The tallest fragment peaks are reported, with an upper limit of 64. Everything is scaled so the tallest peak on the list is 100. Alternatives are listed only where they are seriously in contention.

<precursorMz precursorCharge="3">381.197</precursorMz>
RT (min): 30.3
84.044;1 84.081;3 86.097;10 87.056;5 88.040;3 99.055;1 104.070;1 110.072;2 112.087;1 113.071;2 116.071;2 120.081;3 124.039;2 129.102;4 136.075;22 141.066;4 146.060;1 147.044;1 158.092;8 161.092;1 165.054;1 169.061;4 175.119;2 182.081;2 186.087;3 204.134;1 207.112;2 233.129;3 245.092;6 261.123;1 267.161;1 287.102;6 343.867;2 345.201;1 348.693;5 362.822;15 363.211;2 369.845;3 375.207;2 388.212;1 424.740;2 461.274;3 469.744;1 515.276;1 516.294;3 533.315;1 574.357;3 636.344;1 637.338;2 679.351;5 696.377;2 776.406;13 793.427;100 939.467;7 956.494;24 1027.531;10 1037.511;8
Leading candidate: NAYPYTRTR (confident, 99%)
Mods: none
Intensity explained: 68%
Cleavages seen: 6 of 8
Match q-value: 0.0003
Precursor neutral mass: 1140.569 Da
Order not fixed by the main ion series: T6-T8
Fragment assignments:
mz,ion
87.06,a1
112.09,Imm-R-17
136.08,Imm-Y
158.09,a2
169.06,b2-17
175.12,y1
186.09,b2
233.13,YP-28 internal
261.12,YP internal
267.16,y4^2+
348.69,y5^2+
388.21,y6-18^2+
469.74,y7-18^2+
516.29,y4-17
533.32,y4
679.35,y5-17
696.38,y5
776.41,y6-17
793.43,y6
939.47,y7-17
956.49,y7
1027.53,y8

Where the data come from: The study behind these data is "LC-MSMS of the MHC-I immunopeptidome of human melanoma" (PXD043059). The sample was sourced from Homo sapiens. Enzyme: none (no digestion step). Spectra were acquired on orbitrap.